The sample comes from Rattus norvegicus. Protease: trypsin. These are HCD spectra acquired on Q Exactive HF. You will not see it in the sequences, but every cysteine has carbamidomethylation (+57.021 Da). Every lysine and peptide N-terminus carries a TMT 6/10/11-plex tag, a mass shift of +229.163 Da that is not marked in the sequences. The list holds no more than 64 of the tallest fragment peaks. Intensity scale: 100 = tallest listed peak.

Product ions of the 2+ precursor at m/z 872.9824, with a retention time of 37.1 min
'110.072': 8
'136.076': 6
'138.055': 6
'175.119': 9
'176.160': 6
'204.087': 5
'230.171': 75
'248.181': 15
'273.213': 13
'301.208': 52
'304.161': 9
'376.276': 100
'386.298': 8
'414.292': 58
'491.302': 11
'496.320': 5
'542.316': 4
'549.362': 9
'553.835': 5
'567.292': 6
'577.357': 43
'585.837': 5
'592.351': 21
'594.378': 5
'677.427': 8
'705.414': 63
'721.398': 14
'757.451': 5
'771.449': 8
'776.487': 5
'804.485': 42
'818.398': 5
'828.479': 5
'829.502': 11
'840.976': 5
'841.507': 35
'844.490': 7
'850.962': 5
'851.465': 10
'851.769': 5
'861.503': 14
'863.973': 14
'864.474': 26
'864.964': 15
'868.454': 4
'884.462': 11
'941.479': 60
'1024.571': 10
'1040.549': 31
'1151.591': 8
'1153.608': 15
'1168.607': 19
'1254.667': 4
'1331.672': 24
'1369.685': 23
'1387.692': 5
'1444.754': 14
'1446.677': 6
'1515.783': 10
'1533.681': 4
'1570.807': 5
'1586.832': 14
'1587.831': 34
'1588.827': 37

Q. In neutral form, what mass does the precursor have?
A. 1743.950 Da, i.e. (m/z − 1.00728) × 2.

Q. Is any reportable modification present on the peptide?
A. No, there is none to report.

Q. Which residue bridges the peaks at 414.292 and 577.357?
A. The observed gap, 163.065, agrees with the residue mass of tyrosine (Y), 163.063.

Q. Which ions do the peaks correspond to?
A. 376.276 = y1 +K; 491.302 = y2 +D; 592.351 = y3 +T; 721.398 = y4 +E; 884.462 = y5 +Y; 941.479 = y6 +G; 1040.549 = y7 +V; 1168.607 = y8 +Q; 1331.672 = y9 +Y; 1444.754 = y10 +L; 301.208 = b1 +A; 414.292 = b2 +L; 577.357 = b3 +Y; 705.414 = b4 +Q; 804.485 = b5 +V; 861.503 = b6 +G; 1024.571 = b7 +Y; 1153.608 = b8 +E; 1254.667 = b9 +T; 1369.685 = b10 +D; 273.213 = a1; 386.298 = a2; 549.362 = a3; 776.487 = a5; 863.973 = precursor-H2O++; 864.474 = precursor-NH3++; 136.076 = Y immonium; 230.171 = whole tag

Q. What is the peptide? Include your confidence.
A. ALYQVGYETDK
Certainty: 99%